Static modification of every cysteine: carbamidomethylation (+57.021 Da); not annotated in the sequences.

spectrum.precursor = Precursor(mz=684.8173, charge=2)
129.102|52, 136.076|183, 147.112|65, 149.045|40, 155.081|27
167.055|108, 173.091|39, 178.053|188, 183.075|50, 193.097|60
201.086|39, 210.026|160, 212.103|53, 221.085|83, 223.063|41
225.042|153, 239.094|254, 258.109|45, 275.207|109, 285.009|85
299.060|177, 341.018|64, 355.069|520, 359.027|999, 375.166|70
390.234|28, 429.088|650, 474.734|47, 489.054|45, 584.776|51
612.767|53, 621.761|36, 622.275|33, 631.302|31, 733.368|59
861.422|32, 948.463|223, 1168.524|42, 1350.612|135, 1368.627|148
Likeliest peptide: EAGYSQDDIDKK (99%)
Molecular formula: C57H89N15O24
Calculated monoisotopic mass: 1367.6205 Da
Protein match: cellulase (Fjoh_3868, A5FD37)
Species: Flavobacterium johnsoniae
Observed mass: 1367.620 Da
Order not fixed by the main ion series: E1-A2, D7-I9
What each peak is:
129.102  y1-H2O
136.076  imm(Y)
147.112  y1
173.091  a2
183.075  b2-H2O
201.086  b2
258.109  b3
275.207  y2
390.234  y3
474.734  y8 2+
584.776  y10 2+
733.368  y6
861.422  y7
948.463  y8
1368.627  p

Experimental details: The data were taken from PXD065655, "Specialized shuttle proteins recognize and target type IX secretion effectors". Species of origin: Flavobacterium johnsoniae. Peptides were produced with trypsin as the protease. Spectra from Q Exactive Plus. Fragments with a clear isotope pattern were recalculated as singly charged ions.